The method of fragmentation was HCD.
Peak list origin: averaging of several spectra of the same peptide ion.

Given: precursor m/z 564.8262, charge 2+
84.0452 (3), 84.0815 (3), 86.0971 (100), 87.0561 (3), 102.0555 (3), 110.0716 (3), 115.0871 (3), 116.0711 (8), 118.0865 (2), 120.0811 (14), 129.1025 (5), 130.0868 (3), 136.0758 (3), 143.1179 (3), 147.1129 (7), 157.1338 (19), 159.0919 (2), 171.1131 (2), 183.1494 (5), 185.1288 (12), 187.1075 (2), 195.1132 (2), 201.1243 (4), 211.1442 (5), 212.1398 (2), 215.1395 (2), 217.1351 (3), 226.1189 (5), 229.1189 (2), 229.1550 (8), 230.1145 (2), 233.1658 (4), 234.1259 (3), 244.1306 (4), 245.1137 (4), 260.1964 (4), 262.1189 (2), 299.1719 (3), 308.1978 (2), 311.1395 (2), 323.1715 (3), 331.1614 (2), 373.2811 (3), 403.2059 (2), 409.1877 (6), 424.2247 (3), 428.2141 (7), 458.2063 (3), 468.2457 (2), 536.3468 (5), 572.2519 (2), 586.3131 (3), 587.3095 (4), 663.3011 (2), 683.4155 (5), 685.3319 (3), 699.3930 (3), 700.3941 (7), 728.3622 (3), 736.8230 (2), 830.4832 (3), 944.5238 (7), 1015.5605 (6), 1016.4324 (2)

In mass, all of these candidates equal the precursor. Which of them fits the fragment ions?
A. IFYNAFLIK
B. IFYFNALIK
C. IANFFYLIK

It is C, IANFFYLIK. How many b and y ions does each candidate match? 5 for A, 6 for B and 10 for C.

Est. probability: 99%
Annotation: 84.0815 [immonium K-17] | 86.0971 [immonium L/I] | 87.0561 [immonium N] | 120.0811 [immonium F] | 129.1025 [y1-18] | 130.0868 [y1-17] | 136.0758 [immonium Y] | 147.1129 [y1] | 157.1338 [a2] | 185.1288 [b2] | 234.1259 [internal NF-28] | 260.1964 [y2] | 262.1189 [internal NF] | 299.1719 [b3] | 311.1395 [internal FY] | 373.2811 [y3] | 409.1877 [internal NFF] | 424.2247 [internal FYL] | 458.2063 [internal FFY] | 536.3468 [y4] | 572.2519 [internal NFFY] | 683.4155 [y5] | 830.4832 [y6] | 944.5238 [y7] | 1015.5605 [y8]